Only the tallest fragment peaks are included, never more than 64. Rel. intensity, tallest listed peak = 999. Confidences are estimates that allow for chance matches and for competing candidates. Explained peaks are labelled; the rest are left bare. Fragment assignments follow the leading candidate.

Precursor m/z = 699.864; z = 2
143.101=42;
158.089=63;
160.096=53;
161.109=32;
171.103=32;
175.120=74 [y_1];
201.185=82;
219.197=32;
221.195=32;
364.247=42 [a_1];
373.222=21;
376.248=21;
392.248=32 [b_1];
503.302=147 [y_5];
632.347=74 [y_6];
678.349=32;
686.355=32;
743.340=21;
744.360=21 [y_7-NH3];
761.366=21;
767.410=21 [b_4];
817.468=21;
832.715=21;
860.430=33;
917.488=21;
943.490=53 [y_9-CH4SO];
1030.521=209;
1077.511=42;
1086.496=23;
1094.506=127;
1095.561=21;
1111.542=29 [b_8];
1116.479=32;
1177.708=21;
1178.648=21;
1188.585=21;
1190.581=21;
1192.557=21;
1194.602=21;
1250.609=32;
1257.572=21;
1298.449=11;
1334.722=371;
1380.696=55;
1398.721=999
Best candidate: (itraq8)-SM(ox)VEEGTGLR
ID confidence: 90%
Calculated mass: 1397.7127 Da; Share of listed intensity explained: 16%; Bonds covered: 5 of 9; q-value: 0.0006; Protein's organism: Homo sapiens

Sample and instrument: The sample was sourced from Homo sapiens. Recorded for this sample: strain: Calu-3; material: cells. The peptides come from proteins digested with trypsin. Acquisition instrument: TripleTOF 5600.